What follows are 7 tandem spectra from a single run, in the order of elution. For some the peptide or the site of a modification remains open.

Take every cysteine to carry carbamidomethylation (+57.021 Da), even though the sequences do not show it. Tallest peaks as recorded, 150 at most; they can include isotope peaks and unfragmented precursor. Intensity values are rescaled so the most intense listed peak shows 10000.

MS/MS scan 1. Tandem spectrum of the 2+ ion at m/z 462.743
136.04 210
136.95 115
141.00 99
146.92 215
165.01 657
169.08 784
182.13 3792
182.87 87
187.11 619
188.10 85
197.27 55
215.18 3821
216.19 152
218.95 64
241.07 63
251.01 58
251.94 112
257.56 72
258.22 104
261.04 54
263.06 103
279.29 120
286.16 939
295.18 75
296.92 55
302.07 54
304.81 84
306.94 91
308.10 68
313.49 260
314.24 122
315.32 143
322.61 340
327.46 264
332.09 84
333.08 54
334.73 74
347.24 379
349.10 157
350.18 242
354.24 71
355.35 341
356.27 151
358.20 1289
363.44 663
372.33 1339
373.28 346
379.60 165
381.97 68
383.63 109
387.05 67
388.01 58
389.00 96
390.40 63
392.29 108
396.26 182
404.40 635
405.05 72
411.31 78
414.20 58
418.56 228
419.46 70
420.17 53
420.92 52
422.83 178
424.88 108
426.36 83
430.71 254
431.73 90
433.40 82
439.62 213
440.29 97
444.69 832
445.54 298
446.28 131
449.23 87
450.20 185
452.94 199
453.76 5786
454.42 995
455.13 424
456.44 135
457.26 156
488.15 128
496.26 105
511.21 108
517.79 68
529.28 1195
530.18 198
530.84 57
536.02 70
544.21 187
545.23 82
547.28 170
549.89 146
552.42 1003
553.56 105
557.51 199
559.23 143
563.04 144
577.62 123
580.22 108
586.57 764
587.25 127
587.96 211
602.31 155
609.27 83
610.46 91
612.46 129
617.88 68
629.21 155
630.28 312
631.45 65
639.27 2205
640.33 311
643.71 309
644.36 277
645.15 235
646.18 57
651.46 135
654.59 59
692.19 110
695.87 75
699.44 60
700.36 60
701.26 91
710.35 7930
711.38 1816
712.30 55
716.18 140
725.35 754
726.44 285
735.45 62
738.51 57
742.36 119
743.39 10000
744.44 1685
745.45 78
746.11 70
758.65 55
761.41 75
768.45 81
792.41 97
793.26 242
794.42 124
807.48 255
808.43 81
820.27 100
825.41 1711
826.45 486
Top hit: VN[Deamidated]ASRTLY (99%)
Modifications: deamidation on N2 | Monoisotopic mass: 923.4712 Da | Backbone bonds with an ion: 7 of 7
Interpreted peaks: 136.04 = Imm-Y, 182.13 = y1, 187.11 = a2, 215.18 = b2, 286.16 = b3, 372.33 = b7(2+), 453.76 = prec-H2O(2+), 529.28 = b5, 530.18 = b5 iso1, 552.42 = y4, 553.56 = y4 iso1, 630.28 = b6, 631.45 = b6 iso1, 639.27 = y5, 640.33 = y5 iso1, 710.35 = y6, 711.38 = y6 iso1, 725.35 = b7-H2O, 743.39 = b7, 744.44 = b7 iso1, 807.48 = y7-H2O, 808.43 = y7-H2O iso1, 825.41 = y7, 826.45 = y7 iso1

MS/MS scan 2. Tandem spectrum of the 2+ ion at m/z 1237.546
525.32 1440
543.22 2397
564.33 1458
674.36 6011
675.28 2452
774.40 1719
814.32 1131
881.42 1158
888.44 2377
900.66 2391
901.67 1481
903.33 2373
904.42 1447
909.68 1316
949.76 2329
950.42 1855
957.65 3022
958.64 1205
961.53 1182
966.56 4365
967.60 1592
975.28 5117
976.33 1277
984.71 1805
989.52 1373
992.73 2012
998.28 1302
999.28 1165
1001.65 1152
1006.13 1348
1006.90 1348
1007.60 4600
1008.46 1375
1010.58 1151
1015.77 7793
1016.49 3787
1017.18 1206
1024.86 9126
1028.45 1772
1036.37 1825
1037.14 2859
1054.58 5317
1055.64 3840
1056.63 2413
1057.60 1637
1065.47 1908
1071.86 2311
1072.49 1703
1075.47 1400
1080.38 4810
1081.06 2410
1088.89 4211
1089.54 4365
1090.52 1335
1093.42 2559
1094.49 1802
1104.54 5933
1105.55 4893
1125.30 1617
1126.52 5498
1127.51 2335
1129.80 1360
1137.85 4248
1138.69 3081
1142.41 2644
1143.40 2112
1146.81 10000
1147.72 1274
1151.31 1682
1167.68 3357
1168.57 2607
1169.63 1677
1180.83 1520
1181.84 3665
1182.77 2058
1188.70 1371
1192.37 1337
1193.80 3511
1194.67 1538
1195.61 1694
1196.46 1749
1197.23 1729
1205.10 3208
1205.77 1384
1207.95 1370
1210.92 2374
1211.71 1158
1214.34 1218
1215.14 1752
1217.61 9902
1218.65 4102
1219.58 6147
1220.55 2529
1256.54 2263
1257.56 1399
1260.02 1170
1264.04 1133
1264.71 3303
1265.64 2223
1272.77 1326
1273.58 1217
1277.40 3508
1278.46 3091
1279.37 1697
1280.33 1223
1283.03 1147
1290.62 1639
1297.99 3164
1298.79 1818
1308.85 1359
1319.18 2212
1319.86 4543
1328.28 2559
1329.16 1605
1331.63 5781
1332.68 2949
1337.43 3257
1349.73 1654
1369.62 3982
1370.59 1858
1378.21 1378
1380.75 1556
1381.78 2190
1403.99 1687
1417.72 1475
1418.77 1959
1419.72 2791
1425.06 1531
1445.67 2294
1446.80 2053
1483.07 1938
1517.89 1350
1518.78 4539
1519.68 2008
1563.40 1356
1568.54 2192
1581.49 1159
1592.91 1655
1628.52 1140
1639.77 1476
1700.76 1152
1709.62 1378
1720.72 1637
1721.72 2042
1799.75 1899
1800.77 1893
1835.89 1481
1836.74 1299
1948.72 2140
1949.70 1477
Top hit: TAERTSQNSELNNM[Oxidation]QDLVEDY isolated at M+1 (99%)
Modifications: oxidation on M14 | Monoisotopic mass: 2472.0711 Da | Backbone bonds with an ion: 10 of 20
Interpreted peaks: 525.32 = y4, 774.40 = b7, 881.42 = y7, 888.44 = b8, 1028.45 = y8, 1104.54 = b10, 1105.55 = b10 iso1, 1142.41 = y9, 1143.40 = y9 iso1, 1217.61 = b11, 1218.65 = b11 iso1, 1256.54 = y10, 1257.56 = y10 iso1, 1331.63 = b12, 1332.68 = b12 iso1, 1369.62 = y11, 1370.59 = y11 iso1, 1445.67 = b13, 1446.80 = b13 iso1, 1720.72 = b15, 1721.72 = b15 iso1, 1835.89 = b16, 1836.74 = b16 iso1

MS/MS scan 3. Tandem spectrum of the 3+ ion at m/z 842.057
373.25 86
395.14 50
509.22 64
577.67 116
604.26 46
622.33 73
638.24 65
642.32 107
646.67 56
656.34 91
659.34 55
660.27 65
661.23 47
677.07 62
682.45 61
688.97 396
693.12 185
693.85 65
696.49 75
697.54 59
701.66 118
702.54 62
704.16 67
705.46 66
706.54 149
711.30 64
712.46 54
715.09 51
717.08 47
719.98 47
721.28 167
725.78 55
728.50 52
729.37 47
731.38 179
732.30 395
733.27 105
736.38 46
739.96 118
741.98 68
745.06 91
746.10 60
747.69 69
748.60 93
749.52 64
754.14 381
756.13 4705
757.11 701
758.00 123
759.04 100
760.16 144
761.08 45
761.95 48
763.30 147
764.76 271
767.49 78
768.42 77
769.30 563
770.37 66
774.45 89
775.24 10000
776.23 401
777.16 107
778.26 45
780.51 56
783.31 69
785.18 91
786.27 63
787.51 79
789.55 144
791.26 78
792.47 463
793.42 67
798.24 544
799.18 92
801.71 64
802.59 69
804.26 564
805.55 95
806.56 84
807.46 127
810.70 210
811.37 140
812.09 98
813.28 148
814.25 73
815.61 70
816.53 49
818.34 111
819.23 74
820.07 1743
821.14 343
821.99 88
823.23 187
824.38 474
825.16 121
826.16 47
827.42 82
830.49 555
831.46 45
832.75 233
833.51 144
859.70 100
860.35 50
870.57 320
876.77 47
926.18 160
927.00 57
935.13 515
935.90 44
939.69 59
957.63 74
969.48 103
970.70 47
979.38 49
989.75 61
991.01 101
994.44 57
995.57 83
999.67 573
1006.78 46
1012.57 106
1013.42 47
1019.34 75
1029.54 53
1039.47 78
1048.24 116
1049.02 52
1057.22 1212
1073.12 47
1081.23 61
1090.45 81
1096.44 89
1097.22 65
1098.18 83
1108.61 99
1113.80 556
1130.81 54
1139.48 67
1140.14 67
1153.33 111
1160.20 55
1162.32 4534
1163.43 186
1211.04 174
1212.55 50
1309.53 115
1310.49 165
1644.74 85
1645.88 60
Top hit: NSPLDEENLTQENQDRGTHVDL (90%)
Modifications: none | Monoisotopic mass: 2523.1474 Da | Backbone bonds with an ion: 5 of 21
Interpreted peaks: 775.24 = y20(3+), 870.57 = y15(2+), 935.13 = y16(2+), 999.67 = y17(2+), 1057.22 = y18(2+), 1162.32 = y20(2+)

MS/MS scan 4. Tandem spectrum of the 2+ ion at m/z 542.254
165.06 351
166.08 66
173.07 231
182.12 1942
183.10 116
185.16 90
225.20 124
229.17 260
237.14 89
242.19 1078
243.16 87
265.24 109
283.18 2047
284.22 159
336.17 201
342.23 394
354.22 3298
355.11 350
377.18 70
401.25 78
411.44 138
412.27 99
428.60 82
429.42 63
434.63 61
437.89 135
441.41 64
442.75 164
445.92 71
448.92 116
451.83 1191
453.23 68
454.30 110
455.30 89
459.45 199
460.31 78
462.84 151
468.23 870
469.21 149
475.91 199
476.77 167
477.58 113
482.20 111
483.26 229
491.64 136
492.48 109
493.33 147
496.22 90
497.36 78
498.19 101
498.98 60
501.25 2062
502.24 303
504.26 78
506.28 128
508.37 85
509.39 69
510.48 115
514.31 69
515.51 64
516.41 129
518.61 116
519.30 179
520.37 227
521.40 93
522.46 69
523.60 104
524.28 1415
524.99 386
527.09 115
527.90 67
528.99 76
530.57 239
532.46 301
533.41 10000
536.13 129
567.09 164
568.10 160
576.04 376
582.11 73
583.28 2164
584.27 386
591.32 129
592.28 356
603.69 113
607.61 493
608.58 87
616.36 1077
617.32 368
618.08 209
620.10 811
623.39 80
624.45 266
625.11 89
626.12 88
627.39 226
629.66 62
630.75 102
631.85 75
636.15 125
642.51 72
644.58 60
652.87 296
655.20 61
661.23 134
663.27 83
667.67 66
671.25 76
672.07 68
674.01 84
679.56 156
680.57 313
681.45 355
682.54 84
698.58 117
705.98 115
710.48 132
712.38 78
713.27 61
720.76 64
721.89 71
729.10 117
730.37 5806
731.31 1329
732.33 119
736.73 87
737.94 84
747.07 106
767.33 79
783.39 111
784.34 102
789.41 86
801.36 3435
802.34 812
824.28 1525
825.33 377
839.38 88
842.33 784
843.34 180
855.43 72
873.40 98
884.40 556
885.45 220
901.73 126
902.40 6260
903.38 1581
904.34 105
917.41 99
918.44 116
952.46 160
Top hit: LQPEDFATY (99%)
Modifications: none | Monoisotopic mass: 1082.4920 Da | Backbone bonds with an ion: 6 of 8
Interpreted peaks: 165.06 = y1-NH3, 182.12 = y1, 242.19 = b2, 283.18 = y2, 336.17 = y3-H2O, 354.22 = y3, 355.11 = y3 iso1, 468.23 = b4, 469.21 = b4 iso1, 483.26 = y4-H2O, 501.25 = y4, 502.24 = y4 iso1, 533.41 = prec-H2O(2+), 583.28 = b5, 584.27 = b5 iso1, 616.36 = y5, 617.32 = y5 iso1, 730.37 = b6, 731.31 = b6 iso1, 801.36 = b7, 802.34 = b7 iso1, 824.28 = y7-H2O, 825.33 = y7-H2O iso1, 842.33 = y7, 843.34 = y7 iso1, 884.40 = b8-H2O, 902.40 = b8, 903.38 = b8 iso1

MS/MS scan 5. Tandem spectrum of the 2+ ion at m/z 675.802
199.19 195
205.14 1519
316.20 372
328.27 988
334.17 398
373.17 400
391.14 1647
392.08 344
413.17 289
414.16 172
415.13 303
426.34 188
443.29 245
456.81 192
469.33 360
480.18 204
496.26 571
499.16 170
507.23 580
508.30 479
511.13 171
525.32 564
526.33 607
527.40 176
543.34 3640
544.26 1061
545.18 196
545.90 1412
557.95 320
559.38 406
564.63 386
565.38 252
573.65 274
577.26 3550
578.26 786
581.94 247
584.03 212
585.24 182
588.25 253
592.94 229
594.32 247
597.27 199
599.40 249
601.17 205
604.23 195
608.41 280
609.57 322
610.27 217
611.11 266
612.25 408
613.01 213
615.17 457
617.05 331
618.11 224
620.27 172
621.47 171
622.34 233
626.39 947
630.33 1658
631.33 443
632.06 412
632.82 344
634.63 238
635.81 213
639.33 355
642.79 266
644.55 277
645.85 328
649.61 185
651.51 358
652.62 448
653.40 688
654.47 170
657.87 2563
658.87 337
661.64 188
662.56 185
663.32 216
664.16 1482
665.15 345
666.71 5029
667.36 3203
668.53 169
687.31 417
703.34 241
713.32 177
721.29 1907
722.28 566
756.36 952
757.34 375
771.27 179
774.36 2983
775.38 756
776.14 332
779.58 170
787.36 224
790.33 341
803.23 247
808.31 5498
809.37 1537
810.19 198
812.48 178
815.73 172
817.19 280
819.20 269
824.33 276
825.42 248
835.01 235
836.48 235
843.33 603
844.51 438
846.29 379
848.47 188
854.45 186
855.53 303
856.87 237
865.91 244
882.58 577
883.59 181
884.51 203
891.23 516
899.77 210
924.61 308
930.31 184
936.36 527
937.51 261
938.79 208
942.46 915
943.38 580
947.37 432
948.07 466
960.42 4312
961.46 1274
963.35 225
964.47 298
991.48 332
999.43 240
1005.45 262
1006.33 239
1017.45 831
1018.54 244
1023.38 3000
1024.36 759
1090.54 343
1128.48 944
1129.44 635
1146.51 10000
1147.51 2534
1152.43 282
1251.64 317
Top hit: VVESQSGSWGEW (99%)
Modifications: none | Monoisotopic mass: 1349.5888 Da | Backbone bonds with an ion: 10 of 11
Interpreted peaks: 205.14 = y1, 328.27 = b3, 334.17 = y2, 373.17 = y3-H2O, 391.14 = y3, 392.08 = y3 iso1, 415.13 = b4, 525.32 = b5-H2O, 526.33 = b5-NH3, 527.40 = b5-NH3 iso1, 543.34 = b5, 544.26 = b5 iso1, 577.26 = y4, 578.26 = y4 iso1, 612.25 = b6-H2O, 630.33 = b6, 631.33 = b6 iso1, 664.16 = y5, 665.15 = y5 iso1, 666.71 = prec-H2O(2+), 687.31 = b7, 703.34 = y6-H2O, 721.29 = y6, 722.28 = y6 iso1, 756.36 = b8-H2O, 774.36 = b8, 775.38 = b8 iso1, 790.33 = y7-H2O, 808.31 = y7, 809.37 = y7 iso1, 936.36 = y8, 937.51 = y8 iso1, 942.46 = b9-H2O, 960.42 = b9, 961.46 = b9 iso1, 999.43 = b10-H2O, 1005.45 = y9-H2O, 1017.45 = b10, 1018.54 = b10 iso1, 1023.38 = y9, 1024.36 = y9 iso1, 1128.48 = b11-H2O, 1146.51 = b11, 1147.51 = b11 iso1, 1152.43 = y10

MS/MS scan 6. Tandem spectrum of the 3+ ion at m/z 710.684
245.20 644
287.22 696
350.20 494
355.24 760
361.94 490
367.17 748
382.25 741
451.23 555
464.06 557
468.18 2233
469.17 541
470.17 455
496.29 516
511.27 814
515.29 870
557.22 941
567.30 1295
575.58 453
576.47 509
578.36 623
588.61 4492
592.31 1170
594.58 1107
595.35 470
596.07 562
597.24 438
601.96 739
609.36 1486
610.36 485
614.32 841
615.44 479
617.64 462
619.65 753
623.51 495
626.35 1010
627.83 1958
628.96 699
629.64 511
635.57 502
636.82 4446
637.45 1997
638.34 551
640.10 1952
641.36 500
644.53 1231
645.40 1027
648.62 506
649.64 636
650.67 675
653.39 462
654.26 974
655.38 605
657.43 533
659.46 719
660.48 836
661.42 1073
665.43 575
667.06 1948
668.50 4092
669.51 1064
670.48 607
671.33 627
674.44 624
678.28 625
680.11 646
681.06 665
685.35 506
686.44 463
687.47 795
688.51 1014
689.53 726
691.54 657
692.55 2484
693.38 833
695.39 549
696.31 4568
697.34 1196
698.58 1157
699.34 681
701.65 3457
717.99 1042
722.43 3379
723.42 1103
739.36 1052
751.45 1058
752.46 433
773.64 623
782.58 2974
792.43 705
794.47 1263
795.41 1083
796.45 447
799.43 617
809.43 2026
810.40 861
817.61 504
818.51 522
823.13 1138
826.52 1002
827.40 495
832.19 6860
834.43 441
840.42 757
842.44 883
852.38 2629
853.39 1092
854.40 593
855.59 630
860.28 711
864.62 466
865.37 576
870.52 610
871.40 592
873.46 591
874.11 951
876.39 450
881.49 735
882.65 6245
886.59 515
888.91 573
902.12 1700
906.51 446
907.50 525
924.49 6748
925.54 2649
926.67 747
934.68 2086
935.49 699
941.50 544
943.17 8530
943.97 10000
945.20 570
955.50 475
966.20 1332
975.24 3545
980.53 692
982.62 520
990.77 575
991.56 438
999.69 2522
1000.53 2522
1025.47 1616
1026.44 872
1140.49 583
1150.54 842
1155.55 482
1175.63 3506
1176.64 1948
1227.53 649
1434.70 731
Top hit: QGPVNLLSDPEQGVEVTGQY (90%)
Modifications: none | Monoisotopic mass: 2129.0277 Da | Backbone bonds with an ion: 15 of 19
Interpreted peaks: 367.17 = y3, 382.25 = b4, 468.18 = y4, 469.17 = y4 iso1, 496.29 = b5, 511.27 = b10(2+), 567.30 = y5, 592.31 = b6-NH3, 609.36 = b6, 610.36 = b6 iso1, 640.10 = b12(2+), 668.50 = b13(2+), 678.28 = y6-H2O, 696.31 = y6, 697.34 = y6 iso1, 717.99 = b14(2+), 722.43 = b7, 723.42 = b7 iso1, 782.58 = b15(2+), 792.43 = b8-NH3, 795.41 = y7, 796.45 = y7 iso1, 809.43 = b8, 810.40 = b8 iso1, 823.13 = b16-H2O(2+), 832.19 = b16(2+), 834.43 = y8-H2O, 852.38 = y8, 853.39 = y8 iso1, 882.65 = b17(2+), 902.12 = b18-H2O(2+), 924.49 = b9, 925.54 = b9 iso1, 966.20 = b19-H2O(2+), 975.24 = b19(2+), 980.53 = y9, 1150.54 = b11, 1434.70 = b14

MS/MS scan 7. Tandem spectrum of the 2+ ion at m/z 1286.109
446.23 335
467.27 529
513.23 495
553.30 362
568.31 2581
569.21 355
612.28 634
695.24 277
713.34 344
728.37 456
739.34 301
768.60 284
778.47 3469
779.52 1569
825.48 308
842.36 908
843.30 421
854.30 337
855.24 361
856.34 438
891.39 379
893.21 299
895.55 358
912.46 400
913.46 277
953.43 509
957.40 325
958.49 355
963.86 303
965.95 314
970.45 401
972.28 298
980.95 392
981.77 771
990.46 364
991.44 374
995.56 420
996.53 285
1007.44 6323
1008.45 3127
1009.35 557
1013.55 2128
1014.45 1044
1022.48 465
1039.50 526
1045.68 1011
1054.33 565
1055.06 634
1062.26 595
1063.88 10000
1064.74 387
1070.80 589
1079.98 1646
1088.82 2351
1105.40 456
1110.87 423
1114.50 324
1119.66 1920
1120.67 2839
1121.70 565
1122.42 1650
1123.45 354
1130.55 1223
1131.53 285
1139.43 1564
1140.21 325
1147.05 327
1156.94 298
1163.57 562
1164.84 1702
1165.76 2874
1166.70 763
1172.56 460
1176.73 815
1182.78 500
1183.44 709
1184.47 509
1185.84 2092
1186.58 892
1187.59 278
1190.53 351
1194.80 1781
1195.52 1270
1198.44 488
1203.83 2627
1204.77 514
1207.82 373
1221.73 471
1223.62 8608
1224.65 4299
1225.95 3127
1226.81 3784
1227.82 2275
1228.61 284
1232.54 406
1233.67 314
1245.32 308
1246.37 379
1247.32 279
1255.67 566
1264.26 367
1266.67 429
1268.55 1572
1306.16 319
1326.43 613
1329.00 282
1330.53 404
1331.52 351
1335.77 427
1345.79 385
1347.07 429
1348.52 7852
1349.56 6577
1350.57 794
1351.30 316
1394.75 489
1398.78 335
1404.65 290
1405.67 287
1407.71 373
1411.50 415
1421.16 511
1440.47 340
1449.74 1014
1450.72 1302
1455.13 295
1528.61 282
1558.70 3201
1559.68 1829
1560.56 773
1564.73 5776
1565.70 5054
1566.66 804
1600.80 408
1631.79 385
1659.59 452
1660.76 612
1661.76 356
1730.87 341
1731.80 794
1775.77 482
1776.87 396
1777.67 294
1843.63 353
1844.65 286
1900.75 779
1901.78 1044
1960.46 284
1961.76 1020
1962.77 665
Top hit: SNMLPKGPSTPLPEDPNWN[Deamidated]VTEF (50%) / SNMLPKGPSTPLPEDPN[Deamidated]WNVTEF (45%)
Interpreted peaks for the leading candidate: 446.23 = b4, 728.37 = b7, 825.48 = b8, 912.46 = b9, 913.46 = b9 iso1, 995.56 = b10-H2O, 1007.44 = y8, 1008.45 = y8 iso1, 1013.55 = b10, 1014.45 = b10 iso1, 1063.88 = y19(2+), 1105.40 = y9-NH3, 1122.42 = y9, 1123.45 = y9 iso1, 1176.73 = y21-H2O(2+), 1185.84 = y21(2+), 1203.83 = b22(2+), 1223.62 = b12, 1224.65 = b12 iso1, 1330.53 = y11-H2O, 1348.52 = y11, 1349.56 = y11 iso1, 1449.74 = b14, 1558.70 = y13, 1559.68 = y13 iso1, 1564.73 = b15, 1565.70 = b15 iso1, 1775.77 = b17, 1776.87 = b17 iso1, 1900.75 = y17, 1901.78 = y17 iso1

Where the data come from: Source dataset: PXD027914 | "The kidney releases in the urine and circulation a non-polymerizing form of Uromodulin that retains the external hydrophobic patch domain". Taxonomy: Homo sapiens. Recorded for this sample: method: Orbitrap Fusion Lumos, chymotrypsin digest, CID. Digestion: chymotrypsin. Fragmentation by CID. MS2 resolution: low (0.5 m/z tolerance).